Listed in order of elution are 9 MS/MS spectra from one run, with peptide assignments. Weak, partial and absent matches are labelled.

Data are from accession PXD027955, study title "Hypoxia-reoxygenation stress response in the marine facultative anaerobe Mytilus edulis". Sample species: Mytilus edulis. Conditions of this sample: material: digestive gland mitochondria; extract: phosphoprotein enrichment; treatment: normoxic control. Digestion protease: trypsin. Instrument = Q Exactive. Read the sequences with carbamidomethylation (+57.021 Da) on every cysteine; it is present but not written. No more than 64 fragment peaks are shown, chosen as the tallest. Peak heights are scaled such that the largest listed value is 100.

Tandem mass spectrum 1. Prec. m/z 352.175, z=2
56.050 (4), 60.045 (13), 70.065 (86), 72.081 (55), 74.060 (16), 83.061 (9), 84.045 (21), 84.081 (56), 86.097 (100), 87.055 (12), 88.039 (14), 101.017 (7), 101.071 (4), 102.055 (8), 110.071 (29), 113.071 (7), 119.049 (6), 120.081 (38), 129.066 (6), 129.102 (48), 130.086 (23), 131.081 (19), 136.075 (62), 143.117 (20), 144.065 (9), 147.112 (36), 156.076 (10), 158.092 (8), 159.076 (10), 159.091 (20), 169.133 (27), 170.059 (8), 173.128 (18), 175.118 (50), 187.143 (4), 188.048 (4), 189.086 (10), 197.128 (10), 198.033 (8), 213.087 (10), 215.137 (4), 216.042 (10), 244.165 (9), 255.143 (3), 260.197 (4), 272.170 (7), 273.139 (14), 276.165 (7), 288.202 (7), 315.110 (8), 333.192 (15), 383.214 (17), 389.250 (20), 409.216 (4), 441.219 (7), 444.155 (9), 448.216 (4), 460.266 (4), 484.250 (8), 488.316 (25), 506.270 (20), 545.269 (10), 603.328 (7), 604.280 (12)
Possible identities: not identified

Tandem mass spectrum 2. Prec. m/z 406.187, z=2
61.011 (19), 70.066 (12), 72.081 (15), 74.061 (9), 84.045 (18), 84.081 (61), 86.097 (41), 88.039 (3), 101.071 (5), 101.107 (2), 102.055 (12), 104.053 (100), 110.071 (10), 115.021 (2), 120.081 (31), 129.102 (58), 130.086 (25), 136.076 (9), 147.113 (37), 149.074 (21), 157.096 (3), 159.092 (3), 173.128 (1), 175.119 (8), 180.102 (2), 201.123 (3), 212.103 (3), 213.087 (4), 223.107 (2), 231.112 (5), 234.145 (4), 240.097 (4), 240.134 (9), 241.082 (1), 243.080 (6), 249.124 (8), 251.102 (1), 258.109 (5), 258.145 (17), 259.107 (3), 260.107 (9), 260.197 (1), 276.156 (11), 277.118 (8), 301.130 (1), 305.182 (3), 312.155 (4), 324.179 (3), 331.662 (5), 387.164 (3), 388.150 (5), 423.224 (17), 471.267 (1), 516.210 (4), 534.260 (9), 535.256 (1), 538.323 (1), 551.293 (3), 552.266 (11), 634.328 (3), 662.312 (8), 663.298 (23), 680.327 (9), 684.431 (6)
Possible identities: unknown

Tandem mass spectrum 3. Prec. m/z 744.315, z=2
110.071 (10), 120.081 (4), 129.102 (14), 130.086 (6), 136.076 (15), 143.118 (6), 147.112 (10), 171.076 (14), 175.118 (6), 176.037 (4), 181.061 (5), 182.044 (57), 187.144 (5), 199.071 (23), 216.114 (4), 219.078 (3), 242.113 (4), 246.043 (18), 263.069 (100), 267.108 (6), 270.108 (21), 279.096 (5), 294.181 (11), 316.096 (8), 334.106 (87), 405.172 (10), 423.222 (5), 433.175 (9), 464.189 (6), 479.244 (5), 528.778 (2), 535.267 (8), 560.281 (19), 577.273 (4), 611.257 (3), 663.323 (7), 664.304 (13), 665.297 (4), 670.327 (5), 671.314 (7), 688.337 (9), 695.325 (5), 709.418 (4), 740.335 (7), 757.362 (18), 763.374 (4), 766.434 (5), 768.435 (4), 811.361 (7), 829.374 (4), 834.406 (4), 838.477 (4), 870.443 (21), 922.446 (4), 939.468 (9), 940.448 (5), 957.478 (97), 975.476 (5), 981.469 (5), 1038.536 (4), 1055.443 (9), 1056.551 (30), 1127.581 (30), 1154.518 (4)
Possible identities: not identified

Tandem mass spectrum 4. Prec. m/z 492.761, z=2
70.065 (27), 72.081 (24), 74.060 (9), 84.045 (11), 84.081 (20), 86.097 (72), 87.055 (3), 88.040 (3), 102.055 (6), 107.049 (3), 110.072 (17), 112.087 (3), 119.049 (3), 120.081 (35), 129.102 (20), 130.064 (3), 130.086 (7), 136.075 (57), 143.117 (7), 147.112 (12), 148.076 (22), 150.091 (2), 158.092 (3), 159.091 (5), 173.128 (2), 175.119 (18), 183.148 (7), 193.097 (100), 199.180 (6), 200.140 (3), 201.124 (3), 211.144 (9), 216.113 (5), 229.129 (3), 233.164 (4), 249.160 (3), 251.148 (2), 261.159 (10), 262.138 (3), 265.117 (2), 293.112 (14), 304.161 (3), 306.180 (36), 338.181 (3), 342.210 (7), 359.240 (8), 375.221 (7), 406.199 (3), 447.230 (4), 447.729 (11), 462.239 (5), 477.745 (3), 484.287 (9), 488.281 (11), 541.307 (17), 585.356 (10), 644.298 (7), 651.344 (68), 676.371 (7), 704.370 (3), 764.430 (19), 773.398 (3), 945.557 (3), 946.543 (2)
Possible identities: none found

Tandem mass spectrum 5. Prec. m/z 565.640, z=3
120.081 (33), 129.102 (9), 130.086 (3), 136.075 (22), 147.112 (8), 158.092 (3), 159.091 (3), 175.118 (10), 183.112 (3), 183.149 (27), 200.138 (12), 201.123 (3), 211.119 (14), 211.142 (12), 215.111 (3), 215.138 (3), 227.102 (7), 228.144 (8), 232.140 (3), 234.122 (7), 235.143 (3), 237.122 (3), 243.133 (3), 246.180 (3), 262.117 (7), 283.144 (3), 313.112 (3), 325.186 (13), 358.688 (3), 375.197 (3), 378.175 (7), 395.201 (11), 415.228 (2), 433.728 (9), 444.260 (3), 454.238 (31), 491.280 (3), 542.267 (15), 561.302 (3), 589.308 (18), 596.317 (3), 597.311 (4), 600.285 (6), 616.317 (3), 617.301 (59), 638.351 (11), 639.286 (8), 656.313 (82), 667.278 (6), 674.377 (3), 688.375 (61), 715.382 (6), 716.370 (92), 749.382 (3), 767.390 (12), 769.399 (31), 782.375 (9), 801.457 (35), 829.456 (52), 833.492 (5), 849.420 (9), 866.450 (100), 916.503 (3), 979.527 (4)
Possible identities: unassigned

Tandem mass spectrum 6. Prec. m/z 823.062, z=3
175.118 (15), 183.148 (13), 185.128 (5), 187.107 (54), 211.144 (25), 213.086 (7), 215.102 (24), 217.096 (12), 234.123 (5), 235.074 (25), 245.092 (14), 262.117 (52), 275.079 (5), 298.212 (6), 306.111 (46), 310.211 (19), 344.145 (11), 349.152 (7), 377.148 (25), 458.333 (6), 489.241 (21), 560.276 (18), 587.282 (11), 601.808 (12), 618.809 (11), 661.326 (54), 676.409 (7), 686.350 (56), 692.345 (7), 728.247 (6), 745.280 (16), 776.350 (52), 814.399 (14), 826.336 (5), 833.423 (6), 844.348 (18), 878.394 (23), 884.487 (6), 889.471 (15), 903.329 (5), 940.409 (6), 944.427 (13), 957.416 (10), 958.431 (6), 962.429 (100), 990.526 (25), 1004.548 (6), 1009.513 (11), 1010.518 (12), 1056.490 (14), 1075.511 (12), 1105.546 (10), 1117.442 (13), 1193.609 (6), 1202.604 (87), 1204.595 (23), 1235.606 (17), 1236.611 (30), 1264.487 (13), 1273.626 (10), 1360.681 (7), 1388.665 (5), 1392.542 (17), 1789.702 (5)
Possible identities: unknown

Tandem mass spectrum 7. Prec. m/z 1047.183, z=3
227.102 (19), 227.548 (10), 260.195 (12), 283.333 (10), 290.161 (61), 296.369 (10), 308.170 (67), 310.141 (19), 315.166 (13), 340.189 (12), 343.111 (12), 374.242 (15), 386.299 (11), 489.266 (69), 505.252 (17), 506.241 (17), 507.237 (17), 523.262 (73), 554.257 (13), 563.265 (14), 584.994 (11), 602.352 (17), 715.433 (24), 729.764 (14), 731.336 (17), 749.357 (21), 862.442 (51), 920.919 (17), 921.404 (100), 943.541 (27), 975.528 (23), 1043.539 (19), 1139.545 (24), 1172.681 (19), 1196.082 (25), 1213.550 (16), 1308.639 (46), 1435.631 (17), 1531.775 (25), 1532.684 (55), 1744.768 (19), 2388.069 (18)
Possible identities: unknown

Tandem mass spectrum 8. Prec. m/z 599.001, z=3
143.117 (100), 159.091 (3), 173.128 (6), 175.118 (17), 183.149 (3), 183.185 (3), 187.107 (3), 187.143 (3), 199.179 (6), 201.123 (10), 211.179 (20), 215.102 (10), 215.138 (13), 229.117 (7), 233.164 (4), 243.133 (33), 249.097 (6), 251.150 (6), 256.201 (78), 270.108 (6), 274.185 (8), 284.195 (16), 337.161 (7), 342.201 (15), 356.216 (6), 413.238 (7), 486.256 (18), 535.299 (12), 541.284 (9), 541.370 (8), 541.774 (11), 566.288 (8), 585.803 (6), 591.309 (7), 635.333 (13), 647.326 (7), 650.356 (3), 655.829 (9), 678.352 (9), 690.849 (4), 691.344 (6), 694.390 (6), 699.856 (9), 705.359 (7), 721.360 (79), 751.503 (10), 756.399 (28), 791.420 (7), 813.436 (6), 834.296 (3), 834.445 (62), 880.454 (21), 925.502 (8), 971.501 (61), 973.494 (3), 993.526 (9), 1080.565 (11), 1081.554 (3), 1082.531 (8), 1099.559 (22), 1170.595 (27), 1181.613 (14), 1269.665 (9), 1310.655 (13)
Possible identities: unidentified

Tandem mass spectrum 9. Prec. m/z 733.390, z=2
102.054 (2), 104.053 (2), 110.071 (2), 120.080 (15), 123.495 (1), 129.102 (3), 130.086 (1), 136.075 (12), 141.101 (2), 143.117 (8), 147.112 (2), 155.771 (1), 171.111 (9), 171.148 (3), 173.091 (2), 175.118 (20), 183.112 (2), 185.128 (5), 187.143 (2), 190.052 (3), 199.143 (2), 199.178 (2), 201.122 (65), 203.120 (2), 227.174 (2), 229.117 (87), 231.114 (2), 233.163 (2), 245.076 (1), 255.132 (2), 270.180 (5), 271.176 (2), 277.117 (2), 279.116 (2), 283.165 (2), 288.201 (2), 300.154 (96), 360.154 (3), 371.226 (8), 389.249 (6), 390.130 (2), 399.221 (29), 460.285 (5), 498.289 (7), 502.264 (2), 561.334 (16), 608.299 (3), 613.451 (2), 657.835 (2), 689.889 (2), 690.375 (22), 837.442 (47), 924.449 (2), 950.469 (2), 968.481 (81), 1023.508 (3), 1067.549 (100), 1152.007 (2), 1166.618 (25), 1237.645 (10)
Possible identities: no reliable match